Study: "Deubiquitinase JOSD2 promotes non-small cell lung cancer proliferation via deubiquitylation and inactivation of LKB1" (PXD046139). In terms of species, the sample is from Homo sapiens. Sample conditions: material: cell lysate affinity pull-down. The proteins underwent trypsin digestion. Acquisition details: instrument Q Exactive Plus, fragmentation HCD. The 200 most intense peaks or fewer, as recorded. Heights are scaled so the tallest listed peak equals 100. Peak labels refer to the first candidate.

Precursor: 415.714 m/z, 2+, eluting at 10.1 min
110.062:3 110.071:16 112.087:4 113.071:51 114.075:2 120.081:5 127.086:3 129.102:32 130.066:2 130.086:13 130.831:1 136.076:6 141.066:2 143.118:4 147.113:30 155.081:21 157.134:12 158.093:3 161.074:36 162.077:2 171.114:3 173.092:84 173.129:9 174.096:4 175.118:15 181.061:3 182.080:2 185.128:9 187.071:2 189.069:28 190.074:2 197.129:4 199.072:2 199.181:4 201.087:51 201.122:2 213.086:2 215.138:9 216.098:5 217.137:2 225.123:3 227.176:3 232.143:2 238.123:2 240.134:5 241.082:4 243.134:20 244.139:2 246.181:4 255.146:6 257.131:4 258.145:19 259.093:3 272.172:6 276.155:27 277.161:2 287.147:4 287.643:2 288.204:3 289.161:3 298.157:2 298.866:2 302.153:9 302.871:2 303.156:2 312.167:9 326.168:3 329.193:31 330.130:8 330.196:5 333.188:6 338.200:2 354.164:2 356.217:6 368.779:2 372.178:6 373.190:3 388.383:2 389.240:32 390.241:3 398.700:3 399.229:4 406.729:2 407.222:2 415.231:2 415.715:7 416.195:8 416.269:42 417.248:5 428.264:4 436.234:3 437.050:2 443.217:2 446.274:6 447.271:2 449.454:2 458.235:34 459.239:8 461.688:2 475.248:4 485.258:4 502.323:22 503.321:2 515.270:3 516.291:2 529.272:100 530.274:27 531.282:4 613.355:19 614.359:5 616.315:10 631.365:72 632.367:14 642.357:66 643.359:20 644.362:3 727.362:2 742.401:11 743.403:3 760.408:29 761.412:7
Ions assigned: y5+ (529.272) | y6+ (642.357) | a2+ (161.074) | y4+ (458.235) | y3+ (329.193) | b2+ (189.069) | y5+ isotope (530.274) | y6+ isotope (643.359) | y1+ (175.118) | y3-NH3+ (312.167) | b3+ (302.153) | y4+ isotope (459.239) | parent++ (415.715) | y2+ (272.172) | y2-NH3+ (255.146) | y3+ isotope (330.196) | y5+ 2nd isotope (531.282) | immonium R-NH3 (112.087) | y1-NH3+ (158.093) | y6+ 2nd isotope (644.362) | b4+ (373.190) | b2+ isotope (190.074) | b3+ isotope (303.156) | a2+ isotope (162.077)
Shortlist:
  GMIAEGPR, near certain
Theoretical neutral mass: 829.4116 Da
Share of listed intensity explained: 33%
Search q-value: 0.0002
Stretches of unproven order: G1-M2